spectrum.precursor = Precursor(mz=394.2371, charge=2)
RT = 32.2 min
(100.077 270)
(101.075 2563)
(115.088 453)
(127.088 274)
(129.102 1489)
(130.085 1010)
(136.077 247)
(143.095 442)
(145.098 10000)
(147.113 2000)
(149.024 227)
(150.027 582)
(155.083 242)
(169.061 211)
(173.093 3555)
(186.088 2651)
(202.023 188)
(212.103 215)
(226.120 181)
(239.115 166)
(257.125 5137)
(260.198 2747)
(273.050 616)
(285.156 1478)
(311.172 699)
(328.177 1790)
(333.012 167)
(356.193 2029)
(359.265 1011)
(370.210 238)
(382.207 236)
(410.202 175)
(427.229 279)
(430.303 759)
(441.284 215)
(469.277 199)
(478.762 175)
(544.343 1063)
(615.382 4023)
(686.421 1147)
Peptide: TAANAVLK
Confidence in the match: very high, 99%
Runners-up: none
Mods: none; Chemical formula: C34H62N10O11; Calculated monoisotopic mass: 786.4600 Da; Precursor error: -0.4 ppm; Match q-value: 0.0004; Measured neutral mass: 786.460 Da; Stretches of unproven order: none
Identified fragments: {"y1-H2O": 129.102, "y1-NH3": 130.085, "a2": 145.098, "y1": 147.113, "b2-H2O": 155.083, "b2": 173.093, "int(AN)": 186.088, "b3-H2O": 226.120, "int(AAN)": 257.125, "y2": 260.198, "int(NAV)": 285.156, "int(ANAV)": 356.193, "y3": 359.265, "y4": 430.303, "y5": 544.343, "y6": 615.382, "y7": 686.421}

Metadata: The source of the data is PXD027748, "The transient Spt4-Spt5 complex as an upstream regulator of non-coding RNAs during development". The biological material was derived from Paramecium tetraurelia. The sample: material: whole-cell extract; time: beginning of sexual cycle (meiosis); medium: WGP medium, then starved; extract: anti-FLAG immunoprecipitate. Peptides were produced with trypsin as the protease. For these measurements the instrument was Q Exactive.